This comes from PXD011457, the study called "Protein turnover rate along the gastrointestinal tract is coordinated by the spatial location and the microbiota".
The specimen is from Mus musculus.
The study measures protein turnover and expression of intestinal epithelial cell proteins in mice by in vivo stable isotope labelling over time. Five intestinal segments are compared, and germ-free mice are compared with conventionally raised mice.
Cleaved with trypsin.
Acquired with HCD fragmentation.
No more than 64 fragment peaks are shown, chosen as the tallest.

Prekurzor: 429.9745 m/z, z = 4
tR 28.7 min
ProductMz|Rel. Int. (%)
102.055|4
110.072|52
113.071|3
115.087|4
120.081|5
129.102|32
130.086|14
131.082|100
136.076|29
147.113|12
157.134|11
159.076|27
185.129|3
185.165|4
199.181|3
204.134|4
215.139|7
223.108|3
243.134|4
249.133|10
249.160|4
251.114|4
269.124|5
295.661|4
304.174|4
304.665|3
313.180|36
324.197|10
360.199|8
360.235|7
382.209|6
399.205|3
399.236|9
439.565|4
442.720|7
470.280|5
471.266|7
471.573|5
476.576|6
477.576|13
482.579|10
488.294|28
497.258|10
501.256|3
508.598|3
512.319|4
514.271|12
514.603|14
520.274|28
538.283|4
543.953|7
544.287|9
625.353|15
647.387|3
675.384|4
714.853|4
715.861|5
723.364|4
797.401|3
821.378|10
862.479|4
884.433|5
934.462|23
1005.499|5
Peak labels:
102.055  Imm-E
110.072  Imm-H
129.102  y1-H2O
130.086  y1-NH3
131.082  a2
136.076  Imm-Y
147.113  y1
157.134  AL-CO internal
159.076  b2
185.129  AL internal
204.134  y2
215.139  LE-CO internal
243.134  LE internal
304.665  y5-NH3++
313.180  y5++
360.235  y3
399.205  y7++
399.236  LER internal
439.565  y11+++
442.720  y8++
470.280  y4-H2O
471.266  y4-NH3
482.579  y12+++
488.294  y4
512.319  LERL internal
520.274  y13+++
543.953  y14+++
544.287  y14+++ iso1
625.353  y5
714.853  y12-NH3++
723.364  y12++
797.401  y7
884.433  y8
Match: SALERLYSGDHQRGK (near certain)
Modifications: none
Chemical formula: C72H117N25O24
Precursor mass error: -0.8 ppm
Intensity explained: 71%
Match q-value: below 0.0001
Protein match: Pleckstrin homology domain-containing family A member 7 (Plekha7, Q3UIL6)
Location: 1053-1067
Neutral mass: 1715.869 Da
Order not shown by the fragments: R5-Y7, G9-D10